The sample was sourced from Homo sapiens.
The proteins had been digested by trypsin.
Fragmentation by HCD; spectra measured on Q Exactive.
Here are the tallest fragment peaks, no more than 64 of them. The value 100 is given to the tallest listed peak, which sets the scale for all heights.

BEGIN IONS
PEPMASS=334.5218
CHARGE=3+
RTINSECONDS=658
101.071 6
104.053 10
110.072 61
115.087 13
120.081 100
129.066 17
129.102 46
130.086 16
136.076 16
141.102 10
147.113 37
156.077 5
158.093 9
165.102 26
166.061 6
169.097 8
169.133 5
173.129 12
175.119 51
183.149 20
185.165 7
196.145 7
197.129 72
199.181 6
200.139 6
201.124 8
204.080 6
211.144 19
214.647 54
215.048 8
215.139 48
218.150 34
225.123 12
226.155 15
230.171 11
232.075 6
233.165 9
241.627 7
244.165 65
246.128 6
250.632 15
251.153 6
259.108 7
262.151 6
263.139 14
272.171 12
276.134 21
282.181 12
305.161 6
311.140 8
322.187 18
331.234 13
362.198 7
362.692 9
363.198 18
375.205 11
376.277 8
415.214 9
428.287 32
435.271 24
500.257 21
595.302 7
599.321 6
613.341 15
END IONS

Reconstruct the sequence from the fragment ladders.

Precursor m/z 334.5218, charge 3+, neutral mass 1000.544 Da.

Take water plus a proton (19.018) as the start and read the y series from the C-terminus:
y1 175.119: +156.101 = R
y2 262.151: +87.032 = S
y3 363.198: +101.047 = T
y4 500.257: +137.059 = H
y5 613.341: +113.084 = L/I
MH+ minus the last y ion: 388.21 = a gap that this step does not resolve

Sequence with mass gaps: (388.21 Da)LHTSR. Read L as L or I.

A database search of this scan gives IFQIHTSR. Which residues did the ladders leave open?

388.21 Da is IFQ, whose residues add up to 388.211.
Peptide mass: 1000.545 Da (calculated).

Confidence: firm
Fragment matches: [(120.08, "immonium F"), (110.07, "immonium H"), (175.12, "y1"), (500.26, "y4"), (363.20, "y3"), (613.34, "y5"), (250.63, "y4 2+"), (233.17, "a2"), (158.09, "y1-NH3"), (362.69, "y6-NH3 2+"), (241.63, "y4-H2O 2+"), (362.20, "b6-NH3 2+"), (262.15, "y2"), (101.07, "immonium Q")]